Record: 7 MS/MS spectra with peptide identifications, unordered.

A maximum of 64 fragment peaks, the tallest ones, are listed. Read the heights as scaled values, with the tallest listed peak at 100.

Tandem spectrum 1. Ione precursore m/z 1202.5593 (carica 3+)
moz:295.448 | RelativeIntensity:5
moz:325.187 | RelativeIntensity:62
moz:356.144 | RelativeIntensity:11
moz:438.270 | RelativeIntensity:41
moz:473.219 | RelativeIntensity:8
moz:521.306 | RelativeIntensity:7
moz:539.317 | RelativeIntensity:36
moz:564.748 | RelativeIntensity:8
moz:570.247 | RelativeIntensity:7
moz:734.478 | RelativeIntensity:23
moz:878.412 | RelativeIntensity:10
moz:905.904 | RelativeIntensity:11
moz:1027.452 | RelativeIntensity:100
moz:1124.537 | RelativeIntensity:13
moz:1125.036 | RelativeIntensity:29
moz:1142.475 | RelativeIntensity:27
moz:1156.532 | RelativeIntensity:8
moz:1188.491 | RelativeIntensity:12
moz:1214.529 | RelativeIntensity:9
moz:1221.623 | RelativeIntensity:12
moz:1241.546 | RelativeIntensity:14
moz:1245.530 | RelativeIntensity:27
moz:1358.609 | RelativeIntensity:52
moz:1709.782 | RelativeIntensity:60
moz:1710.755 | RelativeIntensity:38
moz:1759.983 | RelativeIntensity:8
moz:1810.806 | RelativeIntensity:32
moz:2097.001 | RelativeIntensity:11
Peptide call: EAMQQADDWLGIPQVITPEEIVDPNVDEHSVM - 0.90
Elemental formula: C156H241N39O55S2 | Taxon: Homo sapiens
Marked peaks: 325.187 is internal PQV; 356.144 is internal PEE; 438.270 is internal IPQV; 473.219 is y4; 539.317 is internal PQVIT; 905.904 is y16 2+; 1027.452 is y9; 1124.537 is y20 2+; 1125.036 is y20 2+ isotope; 1142.475 is y10; 1188.491 is b10; 1241.546 is y11; 1245.530 is b11; 1358.609 is b12; 1709.782 is y15; 1810.806 is y16

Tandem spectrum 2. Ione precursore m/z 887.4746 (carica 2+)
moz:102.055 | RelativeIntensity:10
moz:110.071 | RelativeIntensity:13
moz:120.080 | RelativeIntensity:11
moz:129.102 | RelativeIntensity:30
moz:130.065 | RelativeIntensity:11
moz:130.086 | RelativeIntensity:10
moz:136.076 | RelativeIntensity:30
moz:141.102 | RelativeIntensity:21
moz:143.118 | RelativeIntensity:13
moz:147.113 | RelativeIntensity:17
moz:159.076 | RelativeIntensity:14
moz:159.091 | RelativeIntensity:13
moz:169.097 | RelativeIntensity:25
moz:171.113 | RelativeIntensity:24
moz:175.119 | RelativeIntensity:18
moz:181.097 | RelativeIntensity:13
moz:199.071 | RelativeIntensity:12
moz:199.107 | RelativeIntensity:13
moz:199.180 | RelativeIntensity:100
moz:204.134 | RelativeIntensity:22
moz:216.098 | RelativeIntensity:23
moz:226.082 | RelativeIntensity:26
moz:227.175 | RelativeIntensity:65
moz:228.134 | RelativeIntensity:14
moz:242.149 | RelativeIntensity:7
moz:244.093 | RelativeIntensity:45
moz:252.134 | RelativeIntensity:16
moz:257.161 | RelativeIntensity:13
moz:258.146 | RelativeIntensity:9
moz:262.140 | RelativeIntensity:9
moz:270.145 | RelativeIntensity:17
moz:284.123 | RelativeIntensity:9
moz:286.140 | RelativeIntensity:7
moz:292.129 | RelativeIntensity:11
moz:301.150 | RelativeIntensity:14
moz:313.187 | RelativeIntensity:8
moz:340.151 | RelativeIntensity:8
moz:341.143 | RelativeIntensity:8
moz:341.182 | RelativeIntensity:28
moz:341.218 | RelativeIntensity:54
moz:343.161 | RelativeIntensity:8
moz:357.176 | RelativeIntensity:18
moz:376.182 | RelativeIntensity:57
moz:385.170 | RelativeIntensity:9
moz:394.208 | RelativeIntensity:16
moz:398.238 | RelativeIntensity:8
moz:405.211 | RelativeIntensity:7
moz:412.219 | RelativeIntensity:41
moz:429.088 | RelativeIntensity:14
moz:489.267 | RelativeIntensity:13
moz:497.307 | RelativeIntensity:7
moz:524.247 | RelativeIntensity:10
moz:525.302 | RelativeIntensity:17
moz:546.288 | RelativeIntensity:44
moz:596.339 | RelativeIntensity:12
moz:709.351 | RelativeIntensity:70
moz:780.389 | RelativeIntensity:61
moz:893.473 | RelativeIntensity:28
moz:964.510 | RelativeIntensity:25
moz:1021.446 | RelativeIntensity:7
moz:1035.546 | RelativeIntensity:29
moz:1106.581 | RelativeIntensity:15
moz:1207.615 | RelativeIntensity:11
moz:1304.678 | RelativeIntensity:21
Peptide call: IINEPTAAAIAYGLDKGG - 0.99
Elemental formula: C79H128N20O26 | Taxon: Homo sapiens
Marked peaks: 102.055 is immonium E; 136.076 is immonium Y; 143.118 is internal GL-CO; 171.113 is internal GL; 181.097 is internal PT-H2O; 199.107 is internal PT; 199.180 is a2; 216.098 is internal NE-CO; 226.082 is internal NE-H2O; 227.175 is b2; 228.134 is internal IN; 244.093 is internal NE; 252.134 is internal PTA-H2O; 270.145 is internal PTA; 286.140 is internal GLD; 292.129 is internal AYG; 301.150 is internal DKG; 341.143 is internal NEP; 341.182 is internal PTAA; 341.218 is b3; 357.176 is internal INE; 376.182 is y4; 405.211 is internal IAYG; 412.219 is internal PTAAA; 489.267 is y5; 525.302 is internal PTAAAI; 546.288 is y6; 709.351 is y7; 780.389 is y8; 893.473 is y9; 964.510 is y10; 1035.546 is y11; 1106.581 is y12; 1304.678 is y14

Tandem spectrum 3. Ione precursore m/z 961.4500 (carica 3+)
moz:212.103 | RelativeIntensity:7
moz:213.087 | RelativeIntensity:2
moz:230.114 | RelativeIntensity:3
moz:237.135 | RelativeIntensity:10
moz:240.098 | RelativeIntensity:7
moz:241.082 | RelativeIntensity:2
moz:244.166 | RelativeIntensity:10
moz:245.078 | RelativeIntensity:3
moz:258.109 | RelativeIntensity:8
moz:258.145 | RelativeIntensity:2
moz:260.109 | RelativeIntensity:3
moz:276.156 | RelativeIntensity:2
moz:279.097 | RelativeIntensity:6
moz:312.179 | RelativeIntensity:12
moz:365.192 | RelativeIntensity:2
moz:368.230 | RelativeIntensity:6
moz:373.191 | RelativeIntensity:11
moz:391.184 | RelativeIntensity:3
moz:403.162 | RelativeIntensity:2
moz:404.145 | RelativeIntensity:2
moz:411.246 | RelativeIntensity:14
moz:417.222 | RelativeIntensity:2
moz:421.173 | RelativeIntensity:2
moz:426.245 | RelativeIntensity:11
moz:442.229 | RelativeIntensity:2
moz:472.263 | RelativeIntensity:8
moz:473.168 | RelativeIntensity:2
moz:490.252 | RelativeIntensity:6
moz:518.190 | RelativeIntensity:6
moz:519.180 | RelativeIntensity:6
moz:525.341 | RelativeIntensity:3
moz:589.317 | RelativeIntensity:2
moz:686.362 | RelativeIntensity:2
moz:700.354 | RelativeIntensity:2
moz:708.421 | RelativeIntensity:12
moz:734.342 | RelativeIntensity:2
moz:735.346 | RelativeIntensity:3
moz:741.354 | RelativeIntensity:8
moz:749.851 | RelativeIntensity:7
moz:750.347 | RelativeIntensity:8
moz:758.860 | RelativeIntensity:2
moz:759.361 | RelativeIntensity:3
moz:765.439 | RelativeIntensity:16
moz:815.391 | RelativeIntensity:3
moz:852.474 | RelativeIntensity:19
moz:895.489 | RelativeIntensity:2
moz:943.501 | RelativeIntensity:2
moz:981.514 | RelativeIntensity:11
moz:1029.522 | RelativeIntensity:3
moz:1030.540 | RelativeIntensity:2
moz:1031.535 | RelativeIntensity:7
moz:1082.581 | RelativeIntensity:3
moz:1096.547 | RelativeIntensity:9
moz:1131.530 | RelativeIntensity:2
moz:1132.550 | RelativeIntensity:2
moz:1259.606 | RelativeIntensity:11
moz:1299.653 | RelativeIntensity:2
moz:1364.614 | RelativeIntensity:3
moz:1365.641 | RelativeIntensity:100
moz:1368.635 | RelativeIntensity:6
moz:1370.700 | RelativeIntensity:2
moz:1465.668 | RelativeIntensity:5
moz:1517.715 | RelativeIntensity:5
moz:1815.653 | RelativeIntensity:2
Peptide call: LSTFQQM(ox)WISKQEYDESGPSIVHR - 0.90
Elemental formula: C127H192N34O41S
Marked peaks: 312.179 is y2; 403.162 is internal QEY-H2O; 411.246 is y3; 421.173 is internal QEY; 708.421 is y6; 749.851 is y13-H2O 2+; 750.347 is y13-NH3 2+; 758.860 is y13 2+; 759.361 is y13 2+ isotope; 765.439 is y7; 852.474 is y8; 981.514 is y9; 1096.547 is y10; 1259.606 is y11

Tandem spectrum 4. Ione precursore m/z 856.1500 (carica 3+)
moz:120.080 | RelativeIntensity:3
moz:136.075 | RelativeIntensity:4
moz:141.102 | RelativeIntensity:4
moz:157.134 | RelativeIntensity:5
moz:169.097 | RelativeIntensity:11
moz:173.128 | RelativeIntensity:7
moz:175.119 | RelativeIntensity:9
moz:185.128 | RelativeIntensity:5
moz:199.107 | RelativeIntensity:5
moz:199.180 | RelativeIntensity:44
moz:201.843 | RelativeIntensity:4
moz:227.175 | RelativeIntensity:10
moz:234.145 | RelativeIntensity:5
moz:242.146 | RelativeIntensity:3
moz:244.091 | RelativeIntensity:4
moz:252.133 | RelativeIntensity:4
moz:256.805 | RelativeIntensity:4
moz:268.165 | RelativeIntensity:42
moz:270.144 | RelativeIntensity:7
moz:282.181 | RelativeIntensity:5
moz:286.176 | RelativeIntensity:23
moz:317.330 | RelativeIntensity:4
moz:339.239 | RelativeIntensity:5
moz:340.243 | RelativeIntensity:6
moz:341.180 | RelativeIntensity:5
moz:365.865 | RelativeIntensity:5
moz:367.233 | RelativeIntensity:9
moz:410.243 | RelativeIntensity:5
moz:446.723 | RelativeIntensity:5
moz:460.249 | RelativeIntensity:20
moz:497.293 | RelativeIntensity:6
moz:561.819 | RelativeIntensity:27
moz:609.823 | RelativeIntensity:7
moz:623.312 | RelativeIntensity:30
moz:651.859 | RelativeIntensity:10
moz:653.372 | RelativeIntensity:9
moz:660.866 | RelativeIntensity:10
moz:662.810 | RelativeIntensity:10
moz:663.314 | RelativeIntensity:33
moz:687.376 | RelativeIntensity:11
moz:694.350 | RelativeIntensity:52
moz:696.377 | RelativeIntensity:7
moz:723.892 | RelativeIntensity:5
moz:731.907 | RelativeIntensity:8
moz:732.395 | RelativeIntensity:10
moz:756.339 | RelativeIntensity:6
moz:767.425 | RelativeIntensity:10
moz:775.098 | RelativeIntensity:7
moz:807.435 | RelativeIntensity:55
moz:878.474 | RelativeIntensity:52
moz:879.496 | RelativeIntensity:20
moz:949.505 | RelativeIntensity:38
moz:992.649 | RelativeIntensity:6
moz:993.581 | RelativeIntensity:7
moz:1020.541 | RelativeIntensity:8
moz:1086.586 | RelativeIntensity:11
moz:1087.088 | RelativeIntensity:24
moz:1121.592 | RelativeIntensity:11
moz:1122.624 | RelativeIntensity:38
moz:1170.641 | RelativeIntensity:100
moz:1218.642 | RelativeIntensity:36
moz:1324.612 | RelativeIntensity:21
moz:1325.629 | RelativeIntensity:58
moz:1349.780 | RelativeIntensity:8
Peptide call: (ac)-IAGLNVLRIINEPTAAAIAYGLDR - 0.90
Elemental formula: C115H192N32O34
Marked peaks: 136.075 is immonium Y; 157.134 is internal AI-CO; 175.119 is y1; 185.128 is internal AI; 199.107 is internal PT; 199.180 is internal II-CO; 227.175 is internal II; 242.146 is internal AGL; 244.091 is internal NE; 252.133 is internal PTA-H2O; 270.144 is internal PTA; 341.180 is internal PTAA; 460.249 is y4; 609.823 is y12 2+; 623.312 is y5; 694.350 is y6; 807.435 is y7; 878.474 is y8; 949.505 is y9; 1020.541 is y10; 1121.592 is y11; 1170.641 is y22 2+; 1218.642 is y12

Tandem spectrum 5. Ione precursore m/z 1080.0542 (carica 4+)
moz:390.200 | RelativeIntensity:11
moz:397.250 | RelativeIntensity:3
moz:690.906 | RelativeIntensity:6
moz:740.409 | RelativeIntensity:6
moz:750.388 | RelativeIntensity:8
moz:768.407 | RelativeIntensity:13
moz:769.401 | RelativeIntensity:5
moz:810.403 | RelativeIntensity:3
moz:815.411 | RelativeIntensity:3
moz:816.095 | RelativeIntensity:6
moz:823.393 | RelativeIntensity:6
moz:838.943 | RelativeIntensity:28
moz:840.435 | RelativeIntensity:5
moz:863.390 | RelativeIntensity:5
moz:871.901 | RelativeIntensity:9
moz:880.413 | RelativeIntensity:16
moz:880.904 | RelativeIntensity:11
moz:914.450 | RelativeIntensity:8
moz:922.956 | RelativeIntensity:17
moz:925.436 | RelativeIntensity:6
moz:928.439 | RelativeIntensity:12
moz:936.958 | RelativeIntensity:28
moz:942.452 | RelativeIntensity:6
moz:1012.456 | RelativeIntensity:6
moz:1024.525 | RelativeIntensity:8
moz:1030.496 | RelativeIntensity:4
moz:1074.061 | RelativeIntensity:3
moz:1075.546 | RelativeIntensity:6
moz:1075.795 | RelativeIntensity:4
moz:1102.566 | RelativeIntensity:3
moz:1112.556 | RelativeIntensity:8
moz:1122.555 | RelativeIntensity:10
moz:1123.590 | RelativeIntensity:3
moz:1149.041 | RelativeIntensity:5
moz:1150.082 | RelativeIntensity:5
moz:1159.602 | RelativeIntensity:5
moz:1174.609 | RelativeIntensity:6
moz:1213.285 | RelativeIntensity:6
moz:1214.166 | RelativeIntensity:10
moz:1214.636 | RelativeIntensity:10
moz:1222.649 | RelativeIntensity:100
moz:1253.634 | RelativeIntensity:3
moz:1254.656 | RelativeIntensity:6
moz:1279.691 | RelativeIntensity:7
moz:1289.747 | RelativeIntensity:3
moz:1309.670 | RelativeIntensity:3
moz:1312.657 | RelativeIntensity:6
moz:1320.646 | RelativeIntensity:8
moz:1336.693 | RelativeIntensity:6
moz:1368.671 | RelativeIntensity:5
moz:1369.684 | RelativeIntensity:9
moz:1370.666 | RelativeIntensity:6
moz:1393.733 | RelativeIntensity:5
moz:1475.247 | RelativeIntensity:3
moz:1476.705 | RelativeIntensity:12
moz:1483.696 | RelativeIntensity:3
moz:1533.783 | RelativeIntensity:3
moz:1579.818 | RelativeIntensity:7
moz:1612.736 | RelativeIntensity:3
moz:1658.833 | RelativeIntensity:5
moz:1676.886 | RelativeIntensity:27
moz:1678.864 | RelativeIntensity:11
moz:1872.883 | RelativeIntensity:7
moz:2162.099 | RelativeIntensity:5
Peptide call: LFEYKEDSKLDYNNIPTVVFSHPPIGTVGLTEDEAIHK with an M+1 precursor - 0.90
Elemental formula: C197H299N47O62 | Taxon: Homo sapiens
Marked peaks: 390.200 is b3; 397.250 is y3; 810.403 is b6; 823.393 is b13 2+; 838.943 is y16 2+; 871.901 is b14-NH3 2+; 880.413 is b14 2+; 925.436 is b7; 928.439 is b15-NH3 2+; 936.958 is b15 2+; 942.452 is y8; 1012.456 is b8; 1024.525 is y19 2+; 1074.061 is y20 2+; 1075.546 is prec-NH3 4+; 1075.795 is prec-NH3 4+ isotope; 1112.556 is y10; 1122.555 is b9-H2O; 1123.590 is y21 2+; 1222.649 is y23 2+; 1253.634 is b10; 1309.670 is y35 3+; 1312.657 is y12; 1320.646 is b22 2+; 1368.671 is b11; 1369.684 is y13; 1579.818 is y15; 1676.886 is y16; 1678.864 is b30-H2O 2+; 1872.883 is b15

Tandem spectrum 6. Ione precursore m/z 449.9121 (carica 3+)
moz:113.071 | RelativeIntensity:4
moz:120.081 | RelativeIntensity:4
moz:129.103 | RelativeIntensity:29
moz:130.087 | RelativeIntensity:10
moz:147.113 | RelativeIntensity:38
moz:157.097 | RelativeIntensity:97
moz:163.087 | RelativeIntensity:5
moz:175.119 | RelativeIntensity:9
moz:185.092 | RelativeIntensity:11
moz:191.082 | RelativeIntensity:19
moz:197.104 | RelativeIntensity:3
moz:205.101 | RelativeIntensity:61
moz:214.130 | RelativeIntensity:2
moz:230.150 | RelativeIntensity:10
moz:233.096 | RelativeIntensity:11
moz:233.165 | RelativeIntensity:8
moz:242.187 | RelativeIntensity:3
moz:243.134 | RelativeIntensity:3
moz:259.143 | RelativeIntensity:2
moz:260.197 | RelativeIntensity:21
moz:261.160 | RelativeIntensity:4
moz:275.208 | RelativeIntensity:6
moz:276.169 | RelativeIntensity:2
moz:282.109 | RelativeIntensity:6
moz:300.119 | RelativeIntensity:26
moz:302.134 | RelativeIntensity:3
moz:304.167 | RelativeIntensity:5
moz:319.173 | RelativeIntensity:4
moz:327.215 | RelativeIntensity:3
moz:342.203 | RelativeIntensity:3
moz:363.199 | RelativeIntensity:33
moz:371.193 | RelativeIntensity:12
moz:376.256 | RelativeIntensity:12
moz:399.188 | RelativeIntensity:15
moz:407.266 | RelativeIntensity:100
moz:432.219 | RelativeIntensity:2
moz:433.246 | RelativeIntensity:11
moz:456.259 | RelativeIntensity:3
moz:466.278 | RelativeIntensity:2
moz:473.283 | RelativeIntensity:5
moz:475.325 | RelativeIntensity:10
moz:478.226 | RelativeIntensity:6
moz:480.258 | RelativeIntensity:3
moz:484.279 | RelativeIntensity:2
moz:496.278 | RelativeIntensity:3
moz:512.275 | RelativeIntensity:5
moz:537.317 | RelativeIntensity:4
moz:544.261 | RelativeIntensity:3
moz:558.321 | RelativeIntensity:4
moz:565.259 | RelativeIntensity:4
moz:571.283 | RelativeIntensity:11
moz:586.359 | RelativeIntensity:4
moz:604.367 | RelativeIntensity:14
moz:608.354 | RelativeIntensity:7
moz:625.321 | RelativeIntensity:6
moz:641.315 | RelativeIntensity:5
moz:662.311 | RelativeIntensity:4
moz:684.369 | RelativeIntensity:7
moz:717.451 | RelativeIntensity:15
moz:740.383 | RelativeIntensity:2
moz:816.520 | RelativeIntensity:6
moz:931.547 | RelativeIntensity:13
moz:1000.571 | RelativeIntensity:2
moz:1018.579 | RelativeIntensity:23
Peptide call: TMPSDVLEVTKK - 0.99
Elemental formula: C58H102N14O20S | Taxon: Homo sapiens
Marked peaks: 129.103 is y1-H2O; 130.087 is y1-NH3; 147.113 is y1; 205.101 is a2; 233.096 is b2; 275.208 is y2; 282.109 is internal PSD-H2O; 300.119 is internal PSD; 302.134 is internal SDV; 342.203 is internal VLE; 376.256 is y3; 399.188 is internal PSDV; 466.278 is y8 2+; 475.325 is y4; 512.275 is internal PSDVL; 558.321 is y10 2+; 586.359 is y5-H2O; 604.367 is y5; 641.315 is internal PSDVLE; 717.451 is y6; 816.520 is y7; 931.547 is y8; 1000.571 is y9-H2O; 1018.579 is y9

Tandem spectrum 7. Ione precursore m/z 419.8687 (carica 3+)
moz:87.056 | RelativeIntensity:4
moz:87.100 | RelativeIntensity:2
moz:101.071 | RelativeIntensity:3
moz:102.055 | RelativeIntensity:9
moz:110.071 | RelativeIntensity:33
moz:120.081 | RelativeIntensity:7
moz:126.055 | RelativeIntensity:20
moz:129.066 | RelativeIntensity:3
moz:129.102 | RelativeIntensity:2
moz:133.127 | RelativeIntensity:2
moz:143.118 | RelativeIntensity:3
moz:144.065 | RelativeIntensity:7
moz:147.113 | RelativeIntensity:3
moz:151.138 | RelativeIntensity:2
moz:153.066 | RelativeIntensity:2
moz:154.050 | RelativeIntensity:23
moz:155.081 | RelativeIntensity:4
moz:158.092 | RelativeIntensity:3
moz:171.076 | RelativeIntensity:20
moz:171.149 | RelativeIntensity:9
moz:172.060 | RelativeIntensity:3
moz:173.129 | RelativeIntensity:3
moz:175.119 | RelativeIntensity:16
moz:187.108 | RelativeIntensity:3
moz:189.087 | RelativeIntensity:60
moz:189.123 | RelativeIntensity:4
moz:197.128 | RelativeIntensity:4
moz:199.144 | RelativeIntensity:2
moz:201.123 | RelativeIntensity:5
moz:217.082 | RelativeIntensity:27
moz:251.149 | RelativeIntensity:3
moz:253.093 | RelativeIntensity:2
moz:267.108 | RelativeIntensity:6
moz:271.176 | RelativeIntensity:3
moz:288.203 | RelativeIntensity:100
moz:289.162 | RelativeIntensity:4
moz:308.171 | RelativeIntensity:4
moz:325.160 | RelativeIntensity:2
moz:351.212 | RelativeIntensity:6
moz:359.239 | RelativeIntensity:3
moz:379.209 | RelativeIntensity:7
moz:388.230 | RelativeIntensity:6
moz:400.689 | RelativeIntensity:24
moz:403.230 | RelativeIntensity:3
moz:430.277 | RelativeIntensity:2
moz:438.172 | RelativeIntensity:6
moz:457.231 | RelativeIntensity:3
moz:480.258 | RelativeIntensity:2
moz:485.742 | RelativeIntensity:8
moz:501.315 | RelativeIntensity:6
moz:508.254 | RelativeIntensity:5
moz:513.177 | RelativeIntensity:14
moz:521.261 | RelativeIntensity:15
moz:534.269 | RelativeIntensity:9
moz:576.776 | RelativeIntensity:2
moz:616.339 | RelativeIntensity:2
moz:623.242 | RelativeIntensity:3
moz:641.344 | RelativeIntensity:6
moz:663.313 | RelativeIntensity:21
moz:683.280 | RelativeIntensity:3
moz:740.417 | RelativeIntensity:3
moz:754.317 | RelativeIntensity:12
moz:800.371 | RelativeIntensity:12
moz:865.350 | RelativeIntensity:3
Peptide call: SEAGLHEMDIR - 0.99
Elemental formula: C51H84N16O19S | Taxon: Homo sapiens
Marked peaks: 101.071 is internal AG-CO; 102.055 is immonium E; 110.071 is immonium H; 129.066 is internal AG; 158.092 is y1-NH3; 175.119 is y1; 189.087 is a2; 217.082 is b2; 251.149 is internal LH; 267.108 is internal HE; 271.176 is y2-NH3; 288.203 is y2; 308.171 is internal GLH; 379.209 is internal AGLH; 400.689 is y6 2+; 403.230 is y3; 457.231 is y7 2+; 485.742 is y8 2+; 513.177 is internal HEMD; 521.261 is y9 2+; 534.269 is y4; 576.776 is y10-H2O 2+; 663.313 is y5; 800.371 is y6

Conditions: This one is from Homo sapiens. Acquired with HCD fragmentation.